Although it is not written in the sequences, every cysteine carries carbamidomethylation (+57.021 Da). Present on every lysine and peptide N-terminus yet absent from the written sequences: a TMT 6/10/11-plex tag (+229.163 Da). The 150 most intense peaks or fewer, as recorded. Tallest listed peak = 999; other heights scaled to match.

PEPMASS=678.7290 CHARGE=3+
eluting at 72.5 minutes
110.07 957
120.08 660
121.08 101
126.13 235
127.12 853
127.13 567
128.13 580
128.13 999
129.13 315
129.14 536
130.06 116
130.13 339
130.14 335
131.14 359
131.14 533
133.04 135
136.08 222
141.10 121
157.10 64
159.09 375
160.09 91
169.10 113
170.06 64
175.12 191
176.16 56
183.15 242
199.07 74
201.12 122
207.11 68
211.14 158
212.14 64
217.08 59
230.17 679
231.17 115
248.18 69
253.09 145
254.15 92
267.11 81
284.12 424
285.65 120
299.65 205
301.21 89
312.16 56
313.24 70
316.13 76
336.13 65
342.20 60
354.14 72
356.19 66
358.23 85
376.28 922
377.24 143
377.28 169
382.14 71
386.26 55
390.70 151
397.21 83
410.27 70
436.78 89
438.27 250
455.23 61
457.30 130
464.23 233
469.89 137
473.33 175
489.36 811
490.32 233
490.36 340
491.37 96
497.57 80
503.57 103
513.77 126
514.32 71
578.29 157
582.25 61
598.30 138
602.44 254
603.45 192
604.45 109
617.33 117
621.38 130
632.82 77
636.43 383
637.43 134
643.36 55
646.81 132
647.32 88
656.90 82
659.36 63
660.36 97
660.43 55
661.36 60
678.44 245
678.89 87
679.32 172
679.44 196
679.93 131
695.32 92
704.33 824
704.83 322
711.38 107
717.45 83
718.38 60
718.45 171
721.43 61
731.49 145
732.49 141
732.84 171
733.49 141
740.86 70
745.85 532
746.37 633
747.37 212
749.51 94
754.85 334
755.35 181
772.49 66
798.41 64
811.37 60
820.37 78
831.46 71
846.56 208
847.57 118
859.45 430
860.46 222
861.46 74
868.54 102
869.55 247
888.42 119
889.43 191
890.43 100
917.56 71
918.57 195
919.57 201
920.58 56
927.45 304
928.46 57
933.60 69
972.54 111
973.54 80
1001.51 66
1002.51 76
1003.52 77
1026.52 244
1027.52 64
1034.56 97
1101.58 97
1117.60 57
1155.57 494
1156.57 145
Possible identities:
1. QVCEIIESPLFLK (99%)
Share of listed intensity explained: 45%; Neutral mass: 2033.165 Da
Assignments:
120.08	imm F
121.08	imm F iso1
126.13	tag reporter
127.12	tag reporter
127.13	tag reporter
128.13	tag reporter
128.13	tag reporter
129.13	tag reporter
129.14	tag reporter
130.13	tag reporter
130.14	tag reporter
131.14	tag reporter
131.14	tag reporter
133.04	imm C(cam)
230.17	whole tag
231.17	whole tag iso1
358.23	b1
376.28	y1
377.28	y1 iso1
457.30	b2
489.36	y2
490.36	y2 iso1
491.37	y2 iso2
617.33	b3
636.43	y3
637.43	y3 iso1
718.38	a4
746.37	b4
747.37	b4 iso1
749.51	y4
831.46	a5
846.56	y5
847.57	y5 iso1
859.45	b5
860.46	b5 iso1
861.46	b5 iso2
933.60	y6
972.54	b6
973.54	b6 iso1
1101.58	b7

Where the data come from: This one is from Mus musculus. Sample details: strain: C57BL/6N; sex: male and female mixed in TMT set. Protease for the digest: trypsin. Precursors were fragmented using HCD; instrument: Orbitrap Exploris 240.